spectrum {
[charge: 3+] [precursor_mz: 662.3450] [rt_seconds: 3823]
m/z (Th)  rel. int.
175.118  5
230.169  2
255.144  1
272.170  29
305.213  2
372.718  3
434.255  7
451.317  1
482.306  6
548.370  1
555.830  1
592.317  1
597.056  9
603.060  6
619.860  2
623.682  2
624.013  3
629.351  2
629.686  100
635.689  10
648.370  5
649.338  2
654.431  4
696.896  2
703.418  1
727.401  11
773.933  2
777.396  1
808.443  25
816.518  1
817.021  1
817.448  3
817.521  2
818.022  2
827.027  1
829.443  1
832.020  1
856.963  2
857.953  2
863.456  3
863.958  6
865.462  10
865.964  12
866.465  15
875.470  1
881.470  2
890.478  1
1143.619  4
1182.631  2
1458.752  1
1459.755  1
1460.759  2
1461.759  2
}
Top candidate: (+304.21)-EPGRPGVLQGPPGS(+79.97)PR [99%]
Mods: a TMTpro tag on the N-terminus and phosphorylation on S14 | Theoretical neutral mass: 1984.0216 Da | Backbone bonds with an ion: 9 of 15 | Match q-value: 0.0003 | Measured neutral mass: 1984.013 Da
Explained peaks: 175.118 y1; 272.170 y2; 434.255 b1; 372.718 b4++; 555.830 b8++; 619.860 b9++; 648.370 b10++; 696.896 b11++; 773.933 b13++; 255.144 y2-NH3; 592.317 y6-H3PO4; 649.338 y7-H3PO4; 777.396 y8-H3PO4; 890.478 y9-H3PO4; 1143.619 y12-H3PO4; 727.401 b4-NH3; 881.470 b6-NH3; 808.443 b14-H3PO4++; 856.963 b15-H3PO4++; 629.686 prec-H3PO4+++; 305.213 cleaved tag

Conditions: TMT-labelled peptides enriched for phosphopeptides (pS/pT/pY), fractionated, analysed by LC-MS with a 180 min gradient. Proteins were cut into peptides with trypsin. MS/MS fragmentation: HCD.